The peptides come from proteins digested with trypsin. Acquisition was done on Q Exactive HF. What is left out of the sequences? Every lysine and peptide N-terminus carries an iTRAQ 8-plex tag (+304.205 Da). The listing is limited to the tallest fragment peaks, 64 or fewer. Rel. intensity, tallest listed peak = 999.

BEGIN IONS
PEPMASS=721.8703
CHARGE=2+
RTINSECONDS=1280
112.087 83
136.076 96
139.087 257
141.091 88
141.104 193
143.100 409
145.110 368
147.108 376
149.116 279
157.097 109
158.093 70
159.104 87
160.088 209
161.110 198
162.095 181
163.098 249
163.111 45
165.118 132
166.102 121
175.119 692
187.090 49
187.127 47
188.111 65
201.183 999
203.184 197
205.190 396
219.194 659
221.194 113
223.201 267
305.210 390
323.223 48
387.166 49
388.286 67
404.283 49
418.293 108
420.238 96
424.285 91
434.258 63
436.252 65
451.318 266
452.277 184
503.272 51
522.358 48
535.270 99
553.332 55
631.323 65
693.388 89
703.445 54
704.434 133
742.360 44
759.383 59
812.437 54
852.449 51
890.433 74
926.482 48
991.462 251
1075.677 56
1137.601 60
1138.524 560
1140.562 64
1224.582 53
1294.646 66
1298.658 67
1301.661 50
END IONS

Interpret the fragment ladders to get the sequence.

A neutral mass of 1441.726 Da follows from the precursor at m/z 721.8703 with charge 2+.

Reading from the C-terminal end, the y series starts at water plus a proton (19.018):
y1 175.119: +156.101 = R
y? 631.323: +456.204 = a stretch of undetermined residues
y? 759.383: +128.060 = Q
y? 890.433: +131.050 = M
y? 991.462: +101.029 = T
Step from the final y ion to the whole peptide (MH+): 451.27 = F with the terminal +304.21

In the b series, reading runs from the N-terminus and begins at a proton (1.007):
b1 452.277: +451.270 = F with the terminal +304.21
b2 553.332: +101.055 = T
b4 812.437: +259.105 = tentatively C + R, or M + Q, order unknown
b5 926.482: +114.045 = N

Given the precursor mass, the b ion at 926.482 and the y ion at 175.119 break bonds that are 342.14 apart: a stretch of undetermined residues

Together the steps give FTMQN[342.14 Da]R, with each open stretch written as its mass.

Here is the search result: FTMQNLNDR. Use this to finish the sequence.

Gap 342.14 -> LND (342.154)
Calculated mass 1441.729 Da; observed 1441.726 Da.

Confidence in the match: very strong
Ions assigned: 112.087 imm. R-NH3, 158.093 y1-NH3, 175.119 y1, 387.166 y3-NH3, 424.285 a1, 452.277 b1, 553.332 b2, 631.323 y5, 742.360 y6-NH3, 759.383 y6, 812.437 b4, 890.433 y7, 926.482 b5, 991.462 y8